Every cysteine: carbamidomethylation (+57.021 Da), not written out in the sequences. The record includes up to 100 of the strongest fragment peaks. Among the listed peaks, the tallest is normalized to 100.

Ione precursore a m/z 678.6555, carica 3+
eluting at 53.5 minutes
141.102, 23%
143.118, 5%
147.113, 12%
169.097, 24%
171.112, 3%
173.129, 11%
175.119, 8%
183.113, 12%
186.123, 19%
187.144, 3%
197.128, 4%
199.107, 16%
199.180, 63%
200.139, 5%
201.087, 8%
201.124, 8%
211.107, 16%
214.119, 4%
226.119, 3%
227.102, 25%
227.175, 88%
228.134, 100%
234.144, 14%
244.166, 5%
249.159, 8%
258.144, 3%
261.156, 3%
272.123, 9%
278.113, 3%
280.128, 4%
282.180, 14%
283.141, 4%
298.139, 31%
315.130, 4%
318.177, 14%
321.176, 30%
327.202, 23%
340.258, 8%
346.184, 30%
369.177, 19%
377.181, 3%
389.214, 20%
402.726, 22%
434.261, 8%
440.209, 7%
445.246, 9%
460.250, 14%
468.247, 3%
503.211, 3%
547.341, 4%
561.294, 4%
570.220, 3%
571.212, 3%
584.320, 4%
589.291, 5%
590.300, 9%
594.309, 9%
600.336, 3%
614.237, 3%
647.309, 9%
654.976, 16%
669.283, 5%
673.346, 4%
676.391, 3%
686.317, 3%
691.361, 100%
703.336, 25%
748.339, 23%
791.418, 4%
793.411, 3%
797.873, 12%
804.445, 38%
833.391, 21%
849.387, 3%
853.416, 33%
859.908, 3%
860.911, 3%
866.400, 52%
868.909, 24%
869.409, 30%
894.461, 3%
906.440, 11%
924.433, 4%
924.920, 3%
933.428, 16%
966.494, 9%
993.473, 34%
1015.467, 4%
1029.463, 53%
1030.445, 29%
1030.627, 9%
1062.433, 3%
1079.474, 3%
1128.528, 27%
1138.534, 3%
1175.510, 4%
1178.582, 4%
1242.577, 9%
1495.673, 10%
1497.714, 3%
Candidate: APEAAVSDDGKSDDELLSSK
Probability correct: 0.99
Molecular formula: C83H136N22O37; Calculated mass: 2032.9437 Da; Error: +0.5 ppm; Bonds covered: 18 of 19; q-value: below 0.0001
Fragment matches:
m/z 147.11: y1
m/z 234.14: y2
m/z 321.18: y3
m/z 434.26: y4
m/z 547.34: y5
m/z 676.39: y6
m/z 791.42: y7
m/z 906.44: y8
m/z 993.47: y9
m/z 561.29: y10++
m/z 1178.58: y11
m/z 647.31: y12++
m/z 1495.67: y14
m/z 748.34: y14++
m/z 797.87: y15++
m/z 833.39: y16++
m/z 868.91: y17++
m/z 933.43: y18++
m/z 654.98: y19+++
m/z 169.10: b2
m/z 298.14: b3
m/z 369.18: b4
m/z 440.21: b5
m/z 1128.53: b12
m/z 859.91: y17-H2O++
m/z 924.43: y18-H2O++
m/z 924.92: y18-NH3++
m/z 280.13: b3-H2O
m/z 141.10: a2
m/z 258.14: internal AVS
m/z 272.12: internal EAA
m/z 468.25: internal PEAAV
m/z 869.41: y17++ M+1
Another precursor seems to contribute: INVYYNEAAGNK, 2+, precursor 678.33. Ions: b2 228.13, y2 261.16, y3 318.18, b3 327.20, y4 389.21, y5 460.25, y6 589.29, y7 703.34, y8 866.40, y9 1029.46, y11 1242.58

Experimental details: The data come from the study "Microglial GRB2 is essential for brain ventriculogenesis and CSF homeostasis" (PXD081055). Sample species: Mus musculus. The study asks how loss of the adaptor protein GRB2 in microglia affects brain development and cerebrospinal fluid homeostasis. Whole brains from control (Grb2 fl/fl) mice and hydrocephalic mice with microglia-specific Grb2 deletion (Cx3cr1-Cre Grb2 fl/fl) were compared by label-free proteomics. Sample conditions: material: whole brain; genotype: microglia-specific Grb2 knockout (Cx3cr1-Cre Grb2 fl/fl); health: hydrocephalus. enzyme=trypsin. Note that the data were acquired on Q Exactive Plus with HCD fragmentation.